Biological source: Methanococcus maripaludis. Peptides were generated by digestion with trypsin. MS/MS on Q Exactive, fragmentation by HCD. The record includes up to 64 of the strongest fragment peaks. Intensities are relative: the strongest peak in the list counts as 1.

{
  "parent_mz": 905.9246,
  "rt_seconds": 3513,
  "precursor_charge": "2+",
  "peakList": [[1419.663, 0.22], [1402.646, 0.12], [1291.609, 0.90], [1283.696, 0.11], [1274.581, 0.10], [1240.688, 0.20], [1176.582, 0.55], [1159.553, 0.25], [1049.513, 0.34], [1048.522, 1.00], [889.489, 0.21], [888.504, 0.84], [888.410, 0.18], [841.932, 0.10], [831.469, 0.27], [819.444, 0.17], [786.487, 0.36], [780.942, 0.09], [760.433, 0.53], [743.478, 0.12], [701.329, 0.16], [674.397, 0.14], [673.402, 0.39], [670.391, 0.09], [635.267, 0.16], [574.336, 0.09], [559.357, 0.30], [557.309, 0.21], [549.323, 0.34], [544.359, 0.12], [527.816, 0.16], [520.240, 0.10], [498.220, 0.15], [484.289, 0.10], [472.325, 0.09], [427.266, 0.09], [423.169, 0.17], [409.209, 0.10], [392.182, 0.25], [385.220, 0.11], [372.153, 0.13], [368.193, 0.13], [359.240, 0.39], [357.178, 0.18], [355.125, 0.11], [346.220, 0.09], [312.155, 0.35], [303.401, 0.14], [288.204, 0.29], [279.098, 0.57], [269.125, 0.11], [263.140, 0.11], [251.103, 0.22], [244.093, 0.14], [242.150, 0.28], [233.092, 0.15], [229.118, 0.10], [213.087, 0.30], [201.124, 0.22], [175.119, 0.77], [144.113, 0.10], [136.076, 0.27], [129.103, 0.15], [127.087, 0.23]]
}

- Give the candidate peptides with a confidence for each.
  YDLQDQC[+57.0215]GASNSLAIR (confidence 0.99)

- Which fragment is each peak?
  Y immonium: 136.076
y1: 175.119
int(SL): 201.124
int(DL): 229.118
int(LQ): 242.150
int(QD): 244.093
a2: 251.103
b2: 279.098
y2: 288.204
int(DLQ): 357.178
y3: 359.240
int(QDQ): 372.153
b3: 392.182
y4: 472.325
b4: 520.240
y5: 559.357
b5: 635.267
y6: 673.402
y13-H2O^2: 701.329
y7: 760.433
y8: 831.469
y10: 1048.522
y11-NH3: 1159.553
y11: 1176.582
y12-NH3: 1274.581
y12: 1291.609
y13-NH3: 1402.646
y13: 1419.663

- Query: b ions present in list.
  b2, b3, b4 and b5.

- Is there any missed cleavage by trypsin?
  None present.

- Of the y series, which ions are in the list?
  y1, y2, y3, y4, y5, y6, y7, y8, y10, y11, y12 and y13.

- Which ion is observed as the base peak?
  m/z 1048.522, ion y10, the last 10 residues (CGASNSLAIR), charge 1+.